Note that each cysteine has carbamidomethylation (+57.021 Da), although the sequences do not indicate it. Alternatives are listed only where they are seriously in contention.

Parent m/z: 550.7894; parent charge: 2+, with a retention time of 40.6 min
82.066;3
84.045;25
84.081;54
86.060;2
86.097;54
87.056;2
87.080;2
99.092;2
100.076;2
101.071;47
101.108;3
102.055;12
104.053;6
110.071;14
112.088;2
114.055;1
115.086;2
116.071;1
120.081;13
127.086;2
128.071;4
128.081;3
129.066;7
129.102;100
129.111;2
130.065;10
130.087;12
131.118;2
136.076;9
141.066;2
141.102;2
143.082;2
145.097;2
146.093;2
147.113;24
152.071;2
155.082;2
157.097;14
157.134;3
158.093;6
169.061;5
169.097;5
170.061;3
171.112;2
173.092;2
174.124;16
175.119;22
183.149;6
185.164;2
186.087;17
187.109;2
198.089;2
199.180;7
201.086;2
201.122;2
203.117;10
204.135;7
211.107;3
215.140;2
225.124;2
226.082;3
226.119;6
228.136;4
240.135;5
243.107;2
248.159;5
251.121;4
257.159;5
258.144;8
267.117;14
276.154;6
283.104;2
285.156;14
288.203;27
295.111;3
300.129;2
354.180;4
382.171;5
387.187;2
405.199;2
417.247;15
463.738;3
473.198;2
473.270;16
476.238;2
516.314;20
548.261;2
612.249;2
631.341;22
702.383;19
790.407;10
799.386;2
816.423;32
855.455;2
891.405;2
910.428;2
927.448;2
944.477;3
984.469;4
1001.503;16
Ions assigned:
175.119: y1
288.203: y2
417.247: y3
516.314: y4
631.341: y5
702.383: y6
816.423: y7
944.477: y8
1001.503: y9
157.097: b2
285.156: b3
158.093: y1-NH3
927.448: y8-NH3
463.738: y8-H2O²⁺
984.469: y9-NH3
382.171: b4-NH3
129.102: a2
257.159: a3
186.087: int(GQ)
243.107: int(QN)
300.129: int(GQN)
84.045: imm(Q-NH3)
86.097: imm(L/I)
87.056: imm(N)
101.071: imm(Q)
112.088: imm(R-NH3)
Ranked matches:
1. VGQNADVQ[Deamidated]IR, very strong, 99%
Theoretical neutral mass: 1099.5622 Da
Share of listed intensity explained: 55%
Protein match: Histone H5 (LOC100229126, H0ZJS9)
Observed mass: 1099.564 Da

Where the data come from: The sample was obtained from Taeniopygia guttata. The sample: run type: fraction series; extract: RIPA buffer protein extract, SDS-PAGE in-gel tryptic digest. Enzymatic digestion was performed using trypsin. MS instrument: Q Exactive | fragmentation: HCD.